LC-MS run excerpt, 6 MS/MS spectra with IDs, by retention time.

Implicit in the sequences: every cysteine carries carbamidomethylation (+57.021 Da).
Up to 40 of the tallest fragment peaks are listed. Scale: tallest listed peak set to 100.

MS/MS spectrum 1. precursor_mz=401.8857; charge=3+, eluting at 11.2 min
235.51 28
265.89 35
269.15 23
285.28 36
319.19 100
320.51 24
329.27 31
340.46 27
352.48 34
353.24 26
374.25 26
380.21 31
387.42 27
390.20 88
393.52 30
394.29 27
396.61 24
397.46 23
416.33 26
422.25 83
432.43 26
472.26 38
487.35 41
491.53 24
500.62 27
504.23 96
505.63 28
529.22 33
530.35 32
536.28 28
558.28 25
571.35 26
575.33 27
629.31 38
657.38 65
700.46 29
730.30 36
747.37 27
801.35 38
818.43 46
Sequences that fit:
1. VSAKATAANASGR [good, 95%]
Bonds covered: 6 of 12 | Precursor neutral mass: 1202.635 Da | Stretches of unproven order: V1-K4, T6-A7, S11-R13
Fragment assignments: 319.19 [y3], 390.20 [y4], 504.23 [y5], 575.33 [y6], 747.37 [y8], 374.25 [y8(2+)], 818.43 [y9], 629.31 [b7], 700.46 [b8], 558.28 [b6 or y6-NH3]

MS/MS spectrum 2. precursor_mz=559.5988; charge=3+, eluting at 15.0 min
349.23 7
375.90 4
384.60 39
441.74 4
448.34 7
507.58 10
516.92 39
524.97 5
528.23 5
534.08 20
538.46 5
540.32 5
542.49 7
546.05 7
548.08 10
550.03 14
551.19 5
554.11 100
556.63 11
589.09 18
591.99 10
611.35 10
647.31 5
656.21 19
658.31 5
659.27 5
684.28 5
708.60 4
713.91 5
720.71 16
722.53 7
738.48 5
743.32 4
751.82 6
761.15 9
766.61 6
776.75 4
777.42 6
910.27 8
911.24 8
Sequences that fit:
1. ESQRYMDRYVSSR [firm, 99%]
Bonds covered: 10 of 12 | Precursor neutral mass: 1675.775 Da | Stretches of unproven order: S2-R4
Fragment assignments: 349.23 [y3], 448.34 [y4], 611.35 [y5], 384.60 [y6(2+)], 441.74 [y7(2+)], 507.58 [y8(2+)], 589.09 [y9(2+)], 516.92 [y12(3+)], 910.27 [b7], 534.08 [b8(2+)], 708.60 [b11(2+)], 751.82 [b12(2+)], 647.31 [b5-NH3], 777.42 [b6-H2O], 656.21 [b10-H2O(2+) or b10-NH3(2+)]

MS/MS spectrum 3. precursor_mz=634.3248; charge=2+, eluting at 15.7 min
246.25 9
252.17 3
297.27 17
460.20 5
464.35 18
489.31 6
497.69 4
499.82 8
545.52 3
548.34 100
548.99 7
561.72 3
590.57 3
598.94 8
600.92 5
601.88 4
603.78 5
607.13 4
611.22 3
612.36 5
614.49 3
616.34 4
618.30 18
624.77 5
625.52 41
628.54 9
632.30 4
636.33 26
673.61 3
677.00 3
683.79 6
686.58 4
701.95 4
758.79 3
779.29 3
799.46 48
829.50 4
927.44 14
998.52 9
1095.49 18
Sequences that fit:
1. ATPAKYFGGEAR [firm, 99%]
Bonds covered: 8 of 11 | Precursor neutral mass: 1266.635 Da | Stretches of unproven order: G8-E10, A11-R12
Fragment assignments: 246.25 [y2], 489.31 [y5], 636.33 [y6], 799.46 [y7], 927.44 [y8], 464.35 [y8(2+)], 998.52 [y9], 499.82 [y9(2+)], 1095.49 [y10], 548.34 [y10(2+)], 598.94 [y11(2+)], 632.30 [b6], 779.29 [b7], 618.30 [y6-H2O], 252.17 [b3-H2O], 614.49 [b6-H2O], 625.52 [precursor-H2O(2+)]

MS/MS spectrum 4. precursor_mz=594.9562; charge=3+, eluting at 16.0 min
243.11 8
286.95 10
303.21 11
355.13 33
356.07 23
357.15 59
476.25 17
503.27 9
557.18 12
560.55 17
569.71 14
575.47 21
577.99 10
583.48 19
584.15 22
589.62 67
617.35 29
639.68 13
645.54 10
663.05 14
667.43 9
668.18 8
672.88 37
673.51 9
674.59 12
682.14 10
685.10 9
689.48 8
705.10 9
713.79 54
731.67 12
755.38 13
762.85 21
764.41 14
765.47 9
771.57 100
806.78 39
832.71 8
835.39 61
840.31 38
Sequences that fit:
1. NGADTREQFFNAEKR [firm, 98%]
Bonds covered: 9 of 14 | Precursor neutral mass: 1781.847 Da | Stretches of unproven order: R6-F9, A12-E13, K14-R15
Fragment assignments: 303.21 [y2], 503.27 [y4], 617.35 [y5], 764.41 [y6], 663.05 [y10(2+)], 713.79 [y11(2+)], 476.25 [y11(3+)], 806.78 [y13(2+)], 835.39 [y14(2+)], 557.18 [y14(3+)], 243.11 [b3], 667.43 [b12-H2O(2+)], 765.47 [y6 13C]

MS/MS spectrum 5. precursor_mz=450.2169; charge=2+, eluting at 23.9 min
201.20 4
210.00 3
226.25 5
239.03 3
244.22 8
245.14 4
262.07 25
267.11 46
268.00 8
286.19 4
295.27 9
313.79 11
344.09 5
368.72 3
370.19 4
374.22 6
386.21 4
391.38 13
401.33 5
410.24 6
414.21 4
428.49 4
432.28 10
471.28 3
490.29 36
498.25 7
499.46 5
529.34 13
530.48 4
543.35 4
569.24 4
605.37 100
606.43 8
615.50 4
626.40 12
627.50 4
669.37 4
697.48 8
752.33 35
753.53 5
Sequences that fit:
1. FFDVESR [good, 85%]
2. other [speculative, 15%]
Bonds covered: 5 of 6 | Precursor neutral mass: 898.419 Da | Stretches of unproven order: S6-R7
Fragment assignments: 262.07 [y2], 391.38 [y3], 490.29 [y4], 605.37 [y5], 752.33 [y6], 295.27 [b2], 410.24 [b3], 244.22 [y2-H2O], 374.22 [y3-NH3], 267.11 [a2], 606.43 [y5 13C], 753.53 [y6 13C]

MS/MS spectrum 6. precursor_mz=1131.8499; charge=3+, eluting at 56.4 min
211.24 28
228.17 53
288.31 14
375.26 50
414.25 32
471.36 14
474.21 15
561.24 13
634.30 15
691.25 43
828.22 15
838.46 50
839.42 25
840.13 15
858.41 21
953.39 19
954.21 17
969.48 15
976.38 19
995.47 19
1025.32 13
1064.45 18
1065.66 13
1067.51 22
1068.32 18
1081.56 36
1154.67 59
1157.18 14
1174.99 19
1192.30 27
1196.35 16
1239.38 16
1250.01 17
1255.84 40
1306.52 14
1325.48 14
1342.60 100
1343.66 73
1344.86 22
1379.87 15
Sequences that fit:
1. VQWFYNDQPLMESNWISTSNDFGCVSLR [firm, 99%]
Bonds covered: 12 of 27 | Precursor neutral mass: 3392.528 Da | Stretches of unproven order: V1-Q2, Y5-Q8, P9-I16, S17-T18, N20-F22, L27-R28
Fragment assignments: 288.31 [y2], 375.26 [y3], 474.21 [y4], 634.30 [y5], 691.25 [y6], 1067.51 [y9], 1154.67 [y10], 1342.60 [y12], 1157.18 [y20(2+)], 228.17 [b2], 414.25 [b3], 561.24 [b4], 1081.56 [b8], 1064.45 [b8-NH3], 838.46 [y7 or b6], 953.39 [y8 or b7], 1068.32 [y9 13C], 1343.66 [y12 13C]

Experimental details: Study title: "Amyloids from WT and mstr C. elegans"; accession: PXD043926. The sample originates from Caenorhabditis elegans. Sample conditions: strain: N2; genotype: wild type; material: whole worms; time: young adult; extract: amyloid enrichment (water-recovered, NaCl-precipitated insoluble fraction). Digestion was done with trypsin. Recorded with HCD fragmentation (instrument: Orbitrap Fusion Lumos). Low-resolution MS/MS; allow 0.5 m/z on fragment masses.